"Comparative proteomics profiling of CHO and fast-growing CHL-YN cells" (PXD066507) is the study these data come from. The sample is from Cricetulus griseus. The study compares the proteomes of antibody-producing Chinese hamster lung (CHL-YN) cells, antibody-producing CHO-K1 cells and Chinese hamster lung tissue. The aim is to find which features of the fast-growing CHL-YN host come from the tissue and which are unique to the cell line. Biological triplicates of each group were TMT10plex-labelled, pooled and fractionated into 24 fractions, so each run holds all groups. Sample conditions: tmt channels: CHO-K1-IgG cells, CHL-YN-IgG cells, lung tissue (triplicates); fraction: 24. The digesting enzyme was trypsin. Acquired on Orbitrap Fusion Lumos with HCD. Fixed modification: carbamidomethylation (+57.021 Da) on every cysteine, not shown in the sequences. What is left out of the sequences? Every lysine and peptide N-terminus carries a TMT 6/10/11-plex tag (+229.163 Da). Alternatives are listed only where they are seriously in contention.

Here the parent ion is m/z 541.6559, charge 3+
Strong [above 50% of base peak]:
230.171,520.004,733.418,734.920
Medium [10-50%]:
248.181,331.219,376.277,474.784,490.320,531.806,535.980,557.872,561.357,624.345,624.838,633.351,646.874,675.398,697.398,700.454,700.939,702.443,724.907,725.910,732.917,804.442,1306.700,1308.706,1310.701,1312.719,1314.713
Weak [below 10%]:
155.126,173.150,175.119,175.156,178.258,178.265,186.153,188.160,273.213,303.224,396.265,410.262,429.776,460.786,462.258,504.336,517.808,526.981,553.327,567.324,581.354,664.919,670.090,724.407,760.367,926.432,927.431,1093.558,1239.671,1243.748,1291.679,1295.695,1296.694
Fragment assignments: intact tag at 230.171, a1 at 303.224, b1 at 331.219, y1 at 376.277, b3++ at 410.262, b2 at 462.258, b4++ at 474.784, y2 at 490.320, b5++ at 531.806, precursor-NH3+++ at 535.980, y3 at 561.357, b6++ at 567.324, y6++ at 581.354, b7++ at 624.345, y7++ at 646.874, y4 at 675.398, y5 at 804.442
Possible peptides:
1. TMKENANK (0.99)
Theoretical neutral mass: 1621.9430 Da
Precursor mass error: +1.8 ppm
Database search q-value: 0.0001
Observed mass: 1621.946 Da
Residues whose order the peaks leave open: none